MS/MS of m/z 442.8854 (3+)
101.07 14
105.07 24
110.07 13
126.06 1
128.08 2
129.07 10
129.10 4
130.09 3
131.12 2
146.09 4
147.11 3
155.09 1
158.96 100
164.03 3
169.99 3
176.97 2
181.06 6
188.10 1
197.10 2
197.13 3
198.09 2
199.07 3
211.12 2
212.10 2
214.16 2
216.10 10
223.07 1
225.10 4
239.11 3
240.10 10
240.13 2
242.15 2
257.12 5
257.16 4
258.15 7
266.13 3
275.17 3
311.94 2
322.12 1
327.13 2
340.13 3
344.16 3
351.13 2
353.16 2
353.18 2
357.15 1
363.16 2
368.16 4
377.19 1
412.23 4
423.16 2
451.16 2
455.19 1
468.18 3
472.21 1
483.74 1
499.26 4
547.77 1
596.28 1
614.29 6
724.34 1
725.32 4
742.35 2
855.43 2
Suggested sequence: SQQQLQDSHQK, 99%
Modified residues: none
Monoisotopic mass: 1325.6324 Da
Precursor error: +1.5 ppm
Intensity explained: 34%
Observed mass: 1325.634 Da
Order taken from the database: S1-Q2
Interpreted peaks:
ion	m/z
imm. Q	101.07
imm. H	110.07
b2	216.10
y2-17	258.15
y5	614.29
y6-17	725.32
y1-18	129.10
y2-18	257.16
y4	499.26
y3	412.23
y2	275.17
QDSH internal	468.18
y1-17	130.09
b3	344.16
y1	147.11
DSH internal	340.13
b2-17	199.07
SHQ internal	353.16
y6-17^2	363.16
y6	742.35
y7	855.43
b3-17	327.13
b2-18	198.09
y6-18	724.34
b4-17	455.19
y5-18	596.28
DSH-18 internal	322.12
a2	188.10
b4	472.21

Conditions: The sample was digested using trypsin.